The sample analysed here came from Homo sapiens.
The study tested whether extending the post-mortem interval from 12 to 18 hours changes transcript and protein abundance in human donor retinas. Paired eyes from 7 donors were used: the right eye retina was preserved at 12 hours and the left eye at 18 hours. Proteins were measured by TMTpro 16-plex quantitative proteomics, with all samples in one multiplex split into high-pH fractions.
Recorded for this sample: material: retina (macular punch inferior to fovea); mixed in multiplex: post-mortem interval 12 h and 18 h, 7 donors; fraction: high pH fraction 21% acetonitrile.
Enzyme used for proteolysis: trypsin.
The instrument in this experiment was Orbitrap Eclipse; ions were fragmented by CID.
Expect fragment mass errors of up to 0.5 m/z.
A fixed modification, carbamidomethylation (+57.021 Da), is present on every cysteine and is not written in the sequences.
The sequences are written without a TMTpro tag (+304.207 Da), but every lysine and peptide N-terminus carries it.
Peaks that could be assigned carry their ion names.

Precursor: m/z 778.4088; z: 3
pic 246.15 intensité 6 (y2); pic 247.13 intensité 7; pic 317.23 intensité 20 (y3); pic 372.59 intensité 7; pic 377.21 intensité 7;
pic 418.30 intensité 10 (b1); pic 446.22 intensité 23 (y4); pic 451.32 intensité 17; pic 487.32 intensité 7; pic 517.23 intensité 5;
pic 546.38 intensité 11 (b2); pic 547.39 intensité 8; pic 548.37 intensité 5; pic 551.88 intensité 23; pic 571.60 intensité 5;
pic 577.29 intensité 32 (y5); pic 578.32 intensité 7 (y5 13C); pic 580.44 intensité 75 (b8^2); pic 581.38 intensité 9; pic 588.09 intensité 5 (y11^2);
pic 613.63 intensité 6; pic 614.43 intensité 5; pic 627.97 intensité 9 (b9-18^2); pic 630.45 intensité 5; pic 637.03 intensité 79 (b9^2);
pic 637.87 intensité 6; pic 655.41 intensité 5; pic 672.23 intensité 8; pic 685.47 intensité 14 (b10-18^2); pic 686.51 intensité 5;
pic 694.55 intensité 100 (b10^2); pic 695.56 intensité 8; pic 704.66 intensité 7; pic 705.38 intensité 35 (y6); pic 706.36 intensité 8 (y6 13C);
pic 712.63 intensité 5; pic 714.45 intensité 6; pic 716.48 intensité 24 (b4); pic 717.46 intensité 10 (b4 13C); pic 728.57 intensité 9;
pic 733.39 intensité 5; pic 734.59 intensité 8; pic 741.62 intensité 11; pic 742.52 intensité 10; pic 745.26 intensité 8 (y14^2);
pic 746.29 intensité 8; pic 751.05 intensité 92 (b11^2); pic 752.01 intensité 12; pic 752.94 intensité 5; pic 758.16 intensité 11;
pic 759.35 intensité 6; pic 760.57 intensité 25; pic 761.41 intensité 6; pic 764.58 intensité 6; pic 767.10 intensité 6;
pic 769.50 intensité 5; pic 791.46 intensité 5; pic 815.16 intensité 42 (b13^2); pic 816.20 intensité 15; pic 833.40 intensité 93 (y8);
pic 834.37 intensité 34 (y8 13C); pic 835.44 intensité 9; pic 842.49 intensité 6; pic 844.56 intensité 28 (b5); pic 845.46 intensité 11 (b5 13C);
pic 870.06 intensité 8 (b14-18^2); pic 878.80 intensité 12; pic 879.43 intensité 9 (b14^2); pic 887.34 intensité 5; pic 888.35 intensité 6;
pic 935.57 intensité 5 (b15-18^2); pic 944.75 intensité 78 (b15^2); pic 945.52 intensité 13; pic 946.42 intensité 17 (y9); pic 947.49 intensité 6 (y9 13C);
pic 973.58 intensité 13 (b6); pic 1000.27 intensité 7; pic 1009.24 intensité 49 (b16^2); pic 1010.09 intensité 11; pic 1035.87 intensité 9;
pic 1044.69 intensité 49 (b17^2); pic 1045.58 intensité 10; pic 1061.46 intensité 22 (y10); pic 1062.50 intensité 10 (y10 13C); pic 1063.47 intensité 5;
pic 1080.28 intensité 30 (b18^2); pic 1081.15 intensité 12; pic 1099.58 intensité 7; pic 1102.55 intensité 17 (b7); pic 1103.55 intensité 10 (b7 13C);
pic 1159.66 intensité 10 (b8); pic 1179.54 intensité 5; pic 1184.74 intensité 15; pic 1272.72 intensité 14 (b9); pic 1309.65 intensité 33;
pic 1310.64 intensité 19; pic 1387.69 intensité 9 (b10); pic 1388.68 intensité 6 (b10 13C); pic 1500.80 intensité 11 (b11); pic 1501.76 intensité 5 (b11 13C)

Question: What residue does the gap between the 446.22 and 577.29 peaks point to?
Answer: They sit 131.07 apart, and that matches methionine (M) (residue mass 131.04).

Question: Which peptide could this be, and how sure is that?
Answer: {"LQGLQEEGLDLGAQMEAAR": "confident"}

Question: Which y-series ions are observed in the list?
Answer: y2, y3, y4, y5, y6, y8, y9, y10, y11 and y14.

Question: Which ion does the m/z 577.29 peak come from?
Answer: The identity of the m/z 577.29 peak is y5: the last 5 residues (MEAAR), charge 1+.

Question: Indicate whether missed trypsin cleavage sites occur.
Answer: No.